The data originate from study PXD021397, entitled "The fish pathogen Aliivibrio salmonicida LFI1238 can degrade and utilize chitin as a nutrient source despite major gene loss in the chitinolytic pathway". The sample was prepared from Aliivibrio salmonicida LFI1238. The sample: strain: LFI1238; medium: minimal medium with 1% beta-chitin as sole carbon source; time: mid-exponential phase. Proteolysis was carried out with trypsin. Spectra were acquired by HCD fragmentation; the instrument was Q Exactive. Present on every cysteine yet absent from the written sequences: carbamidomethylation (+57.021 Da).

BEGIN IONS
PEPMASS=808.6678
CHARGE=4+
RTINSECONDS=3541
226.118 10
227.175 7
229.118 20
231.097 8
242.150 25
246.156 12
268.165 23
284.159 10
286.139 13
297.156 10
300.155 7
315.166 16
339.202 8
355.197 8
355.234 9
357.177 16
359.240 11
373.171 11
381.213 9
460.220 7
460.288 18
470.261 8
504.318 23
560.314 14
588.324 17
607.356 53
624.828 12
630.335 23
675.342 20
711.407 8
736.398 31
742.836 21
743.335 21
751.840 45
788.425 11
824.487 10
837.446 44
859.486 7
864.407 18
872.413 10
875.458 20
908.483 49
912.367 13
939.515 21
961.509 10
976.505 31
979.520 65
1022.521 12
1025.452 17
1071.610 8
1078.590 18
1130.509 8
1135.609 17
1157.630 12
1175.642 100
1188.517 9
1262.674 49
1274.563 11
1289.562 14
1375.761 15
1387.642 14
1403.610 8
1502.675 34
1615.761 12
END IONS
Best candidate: VNTYLADHDTSGLDIQILSPVAATEFTLAR
Match confidence: high
PTMs: none | Precursor mass error: -1.2 ppm | Cleavages seen: 19 of 29 | Taxon: Aliivibrio salmonicida | Precursor neutral mass: 3230.642 Da | Order not shown by the fragments: V1-T3, Y4-T10, S11-G12, A29-R30
Annotation:
227.175	internal-IL
229.118	internal-LD
231.097	internal-TE
242.150	internal-IQ
246.156	y2
268.165	internal-PVA
284.159	internal-SPV
286.139	internal-GLD
297.156	b3-H2O
300.155	internal-LAD
315.166	b3
339.202	internal-PVAA
355.197	internal-SPVA
355.234	internal-IQI
357.177	internal-DIQ
359.240	y3
373.171	internal-SGLD
460.220	b4-H2O
460.288	y4
470.261	internal-LDIQ
588.324	y11^2
607.356	y5
736.398	y6
742.836	b14-H2O^2
743.335	b14-H2O^2 iso1
751.840	b14^2
837.446	y7
872.413	b16^2
908.483	y8
961.509	y9-H2O
979.520	y9
1078.590	y10
1130.509	b10
1157.630	y11-H2O
1175.642	y11
1262.674	y12
1274.563	b12
1375.761	y13
1387.642	b13
1502.675	b14
1615.761	b15